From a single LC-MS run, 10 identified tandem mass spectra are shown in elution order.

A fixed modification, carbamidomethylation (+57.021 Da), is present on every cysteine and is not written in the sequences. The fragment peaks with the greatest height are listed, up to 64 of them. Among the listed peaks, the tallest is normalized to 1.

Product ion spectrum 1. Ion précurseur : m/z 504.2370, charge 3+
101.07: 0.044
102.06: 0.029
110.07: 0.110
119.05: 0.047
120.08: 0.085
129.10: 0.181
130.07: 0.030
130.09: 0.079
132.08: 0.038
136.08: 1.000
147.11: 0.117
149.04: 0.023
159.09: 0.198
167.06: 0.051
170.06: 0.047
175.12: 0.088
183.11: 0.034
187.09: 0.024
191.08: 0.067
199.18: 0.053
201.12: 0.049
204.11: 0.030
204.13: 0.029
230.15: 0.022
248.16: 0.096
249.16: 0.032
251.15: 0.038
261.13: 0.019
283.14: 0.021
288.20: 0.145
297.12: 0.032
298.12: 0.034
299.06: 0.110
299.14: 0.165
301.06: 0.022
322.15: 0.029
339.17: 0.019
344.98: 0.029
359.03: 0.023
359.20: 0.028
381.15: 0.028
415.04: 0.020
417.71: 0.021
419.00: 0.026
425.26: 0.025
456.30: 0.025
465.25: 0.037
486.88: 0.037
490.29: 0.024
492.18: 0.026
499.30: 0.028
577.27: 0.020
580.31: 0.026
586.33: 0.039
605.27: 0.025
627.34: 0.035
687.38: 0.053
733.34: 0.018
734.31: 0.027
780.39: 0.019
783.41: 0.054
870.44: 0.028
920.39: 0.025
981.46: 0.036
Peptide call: YYWQENHLETK
Confidence in the match: 0.99
Alternative assignments: -
PTMs: none | Elemental formula: C70H95N17O21 | Precursor mass error: +0.2 ppm
Peak assignments: 147.11: y1 +K, 248.16: y2 +T, 490.29: y4 +LE, 627.34: y5 +H, 870.44: y7 +EN, 129.10: y1-H2O, 130.09: y1-NH3, 230.15: y2-H2O, 359.20: y3-H2O, 981.46: y8-NH3, 299.14: a2, 251.15: internal-HL, 381.15: internal-ENH, 101.07: imm(Q), 102.06: imm(E), 110.07: imm(H), 136.08: imm(Y), 159.09: imm(W)

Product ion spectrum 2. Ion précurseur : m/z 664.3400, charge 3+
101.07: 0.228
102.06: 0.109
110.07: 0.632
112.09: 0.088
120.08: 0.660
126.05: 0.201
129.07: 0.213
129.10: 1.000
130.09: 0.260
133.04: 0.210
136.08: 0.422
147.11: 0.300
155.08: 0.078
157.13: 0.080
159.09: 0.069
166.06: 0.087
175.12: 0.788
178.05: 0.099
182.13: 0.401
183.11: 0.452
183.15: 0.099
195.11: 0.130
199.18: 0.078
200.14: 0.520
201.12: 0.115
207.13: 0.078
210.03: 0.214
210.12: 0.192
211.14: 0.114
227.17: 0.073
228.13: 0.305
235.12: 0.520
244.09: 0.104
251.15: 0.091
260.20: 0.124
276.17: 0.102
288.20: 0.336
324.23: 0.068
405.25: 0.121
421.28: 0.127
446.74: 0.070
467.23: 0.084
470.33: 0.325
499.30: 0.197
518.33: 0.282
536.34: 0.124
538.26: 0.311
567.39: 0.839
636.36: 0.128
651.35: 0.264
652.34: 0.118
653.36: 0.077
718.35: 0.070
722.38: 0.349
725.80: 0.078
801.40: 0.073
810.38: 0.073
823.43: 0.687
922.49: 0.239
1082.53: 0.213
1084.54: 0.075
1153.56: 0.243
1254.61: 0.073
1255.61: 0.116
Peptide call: QVFKPHTACVTALAYER
Confidence in the match: 0.90
Alternative assignments: -
PTMs: only the fixed ones | Elemental formula: C89H139N25O25S | Precursor mass error: -5.7 ppm
Peak assignments: 175.12: y1 +R, 467.23: y3 +YE, 538.26: y4 +A, 651.35: y5 +L, 722.38: y6 +A, 823.43: y7 +T, 922.49: y8 +V, 1082.53: y9 +C, 1153.56: y10 +A, 1254.61: y11 +T, 228.13: b2 +QV, 210.12: b2-H2O, 446.74: b8-NH3++, 101.07: a1, 200.14: a2, 183.11: internal-VT-H2O, 201.12: internal-VT, 207.13: internal-PH-CO, 235.12: internal-PH, 276.17: internal-FK, 102.06: imm(E), 110.07: imm(H), 112.09: imm(R-NH3), 120.08: imm(F), 133.04: imm(C(cam)), 136.08: imm(Y)

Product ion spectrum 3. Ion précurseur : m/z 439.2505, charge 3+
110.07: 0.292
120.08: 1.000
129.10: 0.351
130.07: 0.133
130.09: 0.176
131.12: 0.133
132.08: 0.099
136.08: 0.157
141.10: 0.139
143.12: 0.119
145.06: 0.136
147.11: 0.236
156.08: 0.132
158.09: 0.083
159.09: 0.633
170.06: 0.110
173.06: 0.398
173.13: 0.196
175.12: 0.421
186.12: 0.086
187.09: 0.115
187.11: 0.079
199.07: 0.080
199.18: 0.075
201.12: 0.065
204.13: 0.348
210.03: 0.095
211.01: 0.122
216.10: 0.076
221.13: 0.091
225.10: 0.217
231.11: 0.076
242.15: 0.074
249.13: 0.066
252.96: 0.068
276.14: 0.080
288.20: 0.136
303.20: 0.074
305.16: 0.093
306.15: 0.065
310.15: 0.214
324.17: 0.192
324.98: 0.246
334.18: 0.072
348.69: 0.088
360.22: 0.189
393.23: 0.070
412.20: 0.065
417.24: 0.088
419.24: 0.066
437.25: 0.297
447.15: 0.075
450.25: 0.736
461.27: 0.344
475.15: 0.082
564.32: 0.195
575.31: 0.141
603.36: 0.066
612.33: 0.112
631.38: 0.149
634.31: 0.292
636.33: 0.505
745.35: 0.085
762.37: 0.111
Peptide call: HSVLFTGITGVGK
Confidence in the match: 0.99
Alternative assignments: -
PTMs: none | Elemental formula: C60H98N16O17 | Precursor mass error: +0.1 ppm
Peak assignments: 147.11: y1 +K, 204.13: y2 +G, 303.20: y3 +V, 360.22: y4 +G, 461.27: y5 +T, 631.38: y7 +GI, 225.10: b2 +HS, 324.17: b3 +V, 437.25: b4 +L, 129.10: y1-H2O, 130.09: y1-NH3, 186.12: y2-H2O, 187.11: y2-NH3, 306.15: b3-H2O, 419.24: b4-H2O, 334.18: b6-H2O++, 110.07: imm(H), 120.08: imm(F)

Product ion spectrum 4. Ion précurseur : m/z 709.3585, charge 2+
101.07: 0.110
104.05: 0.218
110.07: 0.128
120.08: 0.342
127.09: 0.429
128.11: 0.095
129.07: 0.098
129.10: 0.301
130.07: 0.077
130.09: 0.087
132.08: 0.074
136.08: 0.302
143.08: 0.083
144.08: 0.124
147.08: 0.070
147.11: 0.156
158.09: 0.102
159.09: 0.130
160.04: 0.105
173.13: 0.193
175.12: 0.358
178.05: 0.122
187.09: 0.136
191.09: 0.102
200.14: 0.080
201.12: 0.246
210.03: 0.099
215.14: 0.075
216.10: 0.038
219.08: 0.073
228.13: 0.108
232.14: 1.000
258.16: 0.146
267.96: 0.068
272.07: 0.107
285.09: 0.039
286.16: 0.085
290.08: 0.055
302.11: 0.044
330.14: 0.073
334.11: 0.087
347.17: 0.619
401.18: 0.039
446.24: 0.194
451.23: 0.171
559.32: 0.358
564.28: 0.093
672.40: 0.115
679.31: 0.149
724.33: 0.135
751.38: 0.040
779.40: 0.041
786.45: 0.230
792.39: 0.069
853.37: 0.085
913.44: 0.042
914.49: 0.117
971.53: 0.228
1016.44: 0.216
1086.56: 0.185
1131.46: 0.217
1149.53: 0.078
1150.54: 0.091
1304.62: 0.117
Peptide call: ISMDGQNILVN(+0.98)GR
Confidence in the match: 0.99
Alternative assignments: -
PTMs: deamidation on N11 | Elemental formula: C58H100N18O21S | Precursor mass error: -0.5 ppm
Peak assignments: 175.12: y1 +R, 232.14: y2 +G, 347.17: y3 +N(+0.98), 446.24: y4 +V, 559.32: y5 +L, 672.40: y6 +I, 786.45: y7 +N, 971.53: y9 +GQ, 1086.56: y10 +D, 1304.62: y12 +SM, 201.12: b2 +IS, 158.09: y1-NH3, 330.14: y3-NH3, 173.13: a2, 191.09: internal-SM-CO, 200.14: internal-NI-CO, 219.08: internal-SM, 228.13: internal-NI, 334.11: internal-SMD, 101.07: imm(Q), 104.05: imm(M)

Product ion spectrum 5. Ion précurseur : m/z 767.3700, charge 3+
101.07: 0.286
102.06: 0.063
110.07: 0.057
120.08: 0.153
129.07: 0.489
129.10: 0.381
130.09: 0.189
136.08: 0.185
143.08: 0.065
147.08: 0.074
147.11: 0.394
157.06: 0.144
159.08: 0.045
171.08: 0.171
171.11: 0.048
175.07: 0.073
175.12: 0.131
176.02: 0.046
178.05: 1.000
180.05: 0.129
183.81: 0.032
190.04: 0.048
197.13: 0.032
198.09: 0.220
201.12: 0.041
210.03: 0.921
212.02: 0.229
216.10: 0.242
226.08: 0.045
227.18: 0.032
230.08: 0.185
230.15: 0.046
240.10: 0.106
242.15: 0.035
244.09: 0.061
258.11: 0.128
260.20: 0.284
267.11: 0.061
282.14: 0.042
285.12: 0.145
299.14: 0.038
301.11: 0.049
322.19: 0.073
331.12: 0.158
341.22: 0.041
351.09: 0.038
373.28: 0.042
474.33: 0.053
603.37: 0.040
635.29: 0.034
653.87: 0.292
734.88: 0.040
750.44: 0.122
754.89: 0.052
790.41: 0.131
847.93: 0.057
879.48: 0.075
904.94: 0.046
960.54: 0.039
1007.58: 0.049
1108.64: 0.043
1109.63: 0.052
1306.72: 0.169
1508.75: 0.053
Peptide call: GASSSTNDASDPTTKEFETLIK as its M+1 isotope
Confidence in the match: 0.90
Alternative assignments: -
PTMs: none | Elemental formula: C96H155N25O40
Peak assignments: 147.11: y1 +K, 260.20: y2 +I, 373.28: y3 +L, 474.33: y4 +T, 603.37: y5 +E, 750.44: y6 +F, 879.48: y7 +E, 1007.58: y8 +K, 1306.72: y11 +PTT, 653.87: y11++, 754.89: y13++ +SD, 790.41: y14++ +A, 847.93: y15++ +D, 904.94: y16++ +N, 129.07: b2 +GA, 216.10: b3 +S, 129.10: y1-H2O, 130.09: y1-NH3, 198.09: b3-H2O, 285.12: b4-H2O, 101.07: a2, 147.08: internal-SS-CO, 157.06: internal-SS-H2O, 159.08: internal-AS, 175.07: internal-SS, 227.18: internal-LI, 230.08: internal-ND, 230.15: internal-TK, 301.11: internal-NDA, 331.12: internal-TND, 102.06: imm(E), 120.08: imm(F)

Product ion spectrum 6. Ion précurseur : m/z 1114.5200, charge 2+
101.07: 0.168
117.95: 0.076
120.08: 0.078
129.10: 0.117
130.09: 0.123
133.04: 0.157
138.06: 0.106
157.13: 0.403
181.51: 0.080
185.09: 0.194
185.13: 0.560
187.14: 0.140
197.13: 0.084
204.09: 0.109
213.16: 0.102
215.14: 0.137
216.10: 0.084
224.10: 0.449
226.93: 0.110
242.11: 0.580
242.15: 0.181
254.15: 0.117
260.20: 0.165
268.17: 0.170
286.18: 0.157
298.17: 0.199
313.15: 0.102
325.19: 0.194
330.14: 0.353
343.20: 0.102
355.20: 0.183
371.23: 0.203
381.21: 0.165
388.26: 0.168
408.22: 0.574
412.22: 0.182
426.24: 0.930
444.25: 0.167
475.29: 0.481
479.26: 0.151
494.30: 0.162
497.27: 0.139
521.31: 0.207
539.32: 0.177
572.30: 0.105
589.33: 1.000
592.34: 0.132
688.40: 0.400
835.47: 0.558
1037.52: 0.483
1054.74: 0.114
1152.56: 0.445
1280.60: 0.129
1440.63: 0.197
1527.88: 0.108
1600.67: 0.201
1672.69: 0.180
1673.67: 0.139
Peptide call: ALGTTLACCQDSDFVNSQIK
Confidence in the match: 0.99
Alternative assignments: -
PTMs: only the fixed ones | Elemental formula: C92H150N26O34S2 | Precursor mass error: +0.2 ppm
Peak assignments: 260.20: y2 +IK, 388.26: y3 +Q, 475.29: y4 +S, 589.33: y5 +N, 688.40: y6 +V, 835.47: y7 +F, 1037.52: y9 +SD, 1152.56: y10 +D, 1280.60: y11 +Q, 1440.63: y12 +C, 1600.67: y13 +C, 185.13: b2 +AL, 242.15: b3 +G, 343.20: b4 +T, 444.25: b5 +T, 129.10: y1-H2O, 130.09: y1-NH3, 371.23: y3-NH3, 572.30: y5-NH3, 325.19: b4-H2O, 426.24: b5-H2O, 539.32: b6-H2O, 157.13: a2, 187.14: internal-TL-CO, 197.13: internal-TL-H2O, 215.14: internal-TL, 216.10: internal-SQ, 268.17: internal-TLA-H2O, 286.18: internal-TLA, 330.14: internal-NSQ, 101.07: imm(Q), 120.08: imm(F), 133.04: imm(C(cam))

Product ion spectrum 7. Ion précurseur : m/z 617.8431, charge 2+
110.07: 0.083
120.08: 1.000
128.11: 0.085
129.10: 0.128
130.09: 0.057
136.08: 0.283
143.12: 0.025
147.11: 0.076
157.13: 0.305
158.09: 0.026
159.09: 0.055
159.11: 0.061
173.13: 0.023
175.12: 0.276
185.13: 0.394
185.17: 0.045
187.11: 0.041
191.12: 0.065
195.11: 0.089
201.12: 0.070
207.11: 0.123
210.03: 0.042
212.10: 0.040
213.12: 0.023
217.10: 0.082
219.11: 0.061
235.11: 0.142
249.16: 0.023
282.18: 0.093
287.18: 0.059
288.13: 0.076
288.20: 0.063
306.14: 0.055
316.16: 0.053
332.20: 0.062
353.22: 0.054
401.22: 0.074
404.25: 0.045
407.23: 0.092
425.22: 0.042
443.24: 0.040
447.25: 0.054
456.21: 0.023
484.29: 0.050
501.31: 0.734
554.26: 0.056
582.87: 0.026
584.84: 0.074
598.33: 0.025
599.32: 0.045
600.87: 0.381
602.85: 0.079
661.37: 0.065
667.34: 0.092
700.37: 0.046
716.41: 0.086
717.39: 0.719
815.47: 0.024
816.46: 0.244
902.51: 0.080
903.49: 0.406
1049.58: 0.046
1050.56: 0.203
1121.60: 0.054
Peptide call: LAFSVTN(+0.98)NVIR
Confidence in the match: 0.98
Alternative assignments: -
PTMs: deamidation on N7 | Elemental formula: C55H91N15O17 | Precursor mass error: -0.1 ppm
Peak assignments: 175.12: y1 +R, 288.20: y2 +I, 501.31: y4 +NV, 717.39: y6 +TN(+0.98), 816.46: y7 +V, 903.49: y8 +S, 1050.56: y9 +F, 1121.60: y10 +A, 185.13: b2 +LA, 332.20: b3 +F, 158.09: y1-NH3, 484.29: y4-NH3, 599.32: y5-NH3, 443.24: y8-H2O++, 401.22: b4-H2O, 157.13: a2, 159.11: internal-SV-CO, 173.13: internal-VT-CO, 187.11: internal-SV, 191.12: internal-AF-CO, 201.12: internal-VT, 207.11: internal-FS-CO, 217.10: internal-FS-H2O, 219.11: internal-AF, 235.11: internal-FS, 288.13: internal-AFS-H2O, 306.14: internal-AFS, 120.08: imm(F)

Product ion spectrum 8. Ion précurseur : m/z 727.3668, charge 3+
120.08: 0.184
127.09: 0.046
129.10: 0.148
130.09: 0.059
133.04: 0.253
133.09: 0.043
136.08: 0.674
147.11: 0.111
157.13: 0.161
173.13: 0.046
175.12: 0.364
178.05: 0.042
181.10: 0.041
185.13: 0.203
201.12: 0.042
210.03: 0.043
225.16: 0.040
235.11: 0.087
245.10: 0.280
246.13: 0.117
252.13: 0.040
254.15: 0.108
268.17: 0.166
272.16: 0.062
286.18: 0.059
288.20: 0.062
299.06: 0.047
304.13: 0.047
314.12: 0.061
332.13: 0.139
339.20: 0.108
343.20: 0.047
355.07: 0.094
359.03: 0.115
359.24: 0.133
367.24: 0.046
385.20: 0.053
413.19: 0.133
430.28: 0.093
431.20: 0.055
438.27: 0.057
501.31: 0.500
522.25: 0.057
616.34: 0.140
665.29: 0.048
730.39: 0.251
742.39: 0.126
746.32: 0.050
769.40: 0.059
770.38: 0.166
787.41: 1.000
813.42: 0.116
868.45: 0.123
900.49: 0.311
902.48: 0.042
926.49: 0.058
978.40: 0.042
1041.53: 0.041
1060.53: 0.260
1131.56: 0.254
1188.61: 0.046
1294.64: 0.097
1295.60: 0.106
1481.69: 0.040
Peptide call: LATVAPM(+15.99)SVYACLGNDAAAIR
Confidence in the match: 0.99
Alternative assignments: -
PTMs: oxidation on M7 | Elemental formula: C93H154N26O30S2 | Precursor mass error: +0.9 ppm
Peak assignments: 175.12: y1 +R, 288.20: y2 +I, 359.24: y3 +A, 430.28: y4 +A, 501.31: y5 +A, 616.34: y6 +D, 730.39: y7 +N, 900.49: y9 +LG, 1060.53: y10 +C, 1131.56: y11 +A, 1294.64: y12 +Y, 185.13: b2 +LA, 286.18: b3 +T, 787.41: b8, 770.38: y8-NH3, 385.20: y8-H2O++, 522.25: y10-NH3++, 268.17: b3-H2O, 367.24: b4-H2O, 438.27: b5-H2O, 769.40: b8-H2O, 868.45: b9-H2O, 157.13: a2, 173.13: internal-TV-CO, 201.12: internal-TV, 235.11: internal-YA, 245.10: internal-PM(+15.99), 254.15: internal-ATV-H2O, 272.16: internal-ATV, 314.12: internal-PM(+15.99)S-H2O, 332.13: internal-PM(+15.99)S, 343.20: internal-ATVA, 431.20: internal-PM(+15.99)SV, 665.29: internal-PM(+15.99)SVYA, 133.04: imm(C(cam)), 136.08: imm(Y)

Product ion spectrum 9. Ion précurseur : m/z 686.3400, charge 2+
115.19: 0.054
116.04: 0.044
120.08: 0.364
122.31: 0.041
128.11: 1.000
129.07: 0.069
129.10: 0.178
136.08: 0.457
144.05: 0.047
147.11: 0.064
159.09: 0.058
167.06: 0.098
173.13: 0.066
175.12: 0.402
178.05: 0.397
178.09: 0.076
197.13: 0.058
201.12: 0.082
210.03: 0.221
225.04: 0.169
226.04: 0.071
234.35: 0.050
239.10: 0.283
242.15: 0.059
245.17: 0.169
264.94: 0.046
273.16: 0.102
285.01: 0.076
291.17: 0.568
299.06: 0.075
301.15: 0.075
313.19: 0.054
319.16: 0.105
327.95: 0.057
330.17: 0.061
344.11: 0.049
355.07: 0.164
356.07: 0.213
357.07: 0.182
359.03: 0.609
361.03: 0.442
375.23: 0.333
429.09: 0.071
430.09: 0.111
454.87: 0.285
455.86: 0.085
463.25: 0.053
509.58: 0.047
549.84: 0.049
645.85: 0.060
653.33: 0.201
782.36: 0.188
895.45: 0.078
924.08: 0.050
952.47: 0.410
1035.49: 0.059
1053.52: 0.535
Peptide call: (+42.01)-LYTGLEYDLSR
Confidence in the match: 0.99
Alternative assignments: -
PTMs: acetylation on the N-terminus | Elemental formula: C62H94N14O21 | Precursor mass error: -4.6 ppm
Peak assignments: 175.12: y1 +R, 375.23: y3 +LS, 653.33: y5 +YD, 782.36: y6 +E, 895.45: y7 +L, 952.47: y8 +G, 1053.52: y9 +T, 319.16: b2 +(+42.01)-LY, 1035.49: y9-H2O, 301.15: b2-H2O, 128.11: a1, 291.17: a2, 173.13: internal-LS-CO, 201.12: internal-LS, 136.08: imm(Y)

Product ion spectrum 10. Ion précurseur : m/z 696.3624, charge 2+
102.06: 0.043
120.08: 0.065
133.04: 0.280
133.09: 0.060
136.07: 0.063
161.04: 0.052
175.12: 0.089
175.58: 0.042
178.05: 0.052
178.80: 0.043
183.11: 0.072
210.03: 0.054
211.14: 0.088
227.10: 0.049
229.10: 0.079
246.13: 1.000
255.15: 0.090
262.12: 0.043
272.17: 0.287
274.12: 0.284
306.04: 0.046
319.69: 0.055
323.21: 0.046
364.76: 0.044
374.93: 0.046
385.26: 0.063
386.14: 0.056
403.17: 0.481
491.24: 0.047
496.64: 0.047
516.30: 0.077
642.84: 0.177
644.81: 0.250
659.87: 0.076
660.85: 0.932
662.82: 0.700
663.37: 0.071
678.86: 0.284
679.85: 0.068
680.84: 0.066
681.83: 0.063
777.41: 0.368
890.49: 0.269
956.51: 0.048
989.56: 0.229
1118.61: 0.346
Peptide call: CLEVLNFMLPR
Confidence in the match: 0.99
Alternative assignments: -
PTMs: only the fixed ones | Elemental formula: C62H102N16O16S2 | Precursor mass error: +0.1 ppm
Peak assignments: 175.12: y1 +R, 272.17: y2 +P, 385.26: y3 +L, 516.30: y4 +M, 663.37: y5 +F, 777.41: y6 +N, 890.49: y7 +L, 989.56: y8 +V, 1118.61: y9 +E, 274.12: b2 +CL, 403.17: b3 +E, 255.15: y2-NH3, 133.04: a1, 246.13: a2, 211.14: internal-LP, 262.12: internal-NF, 102.06: imm(E), 120.08: imm(F)

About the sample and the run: The analysed material came from Homo sapiens. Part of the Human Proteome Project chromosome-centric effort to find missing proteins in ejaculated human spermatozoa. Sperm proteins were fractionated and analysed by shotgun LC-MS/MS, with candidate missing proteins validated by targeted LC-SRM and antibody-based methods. Sample details: material: ejaculated spermatozoa. The digest was prepared with trypsin. Ion dissociation was performed by HCD.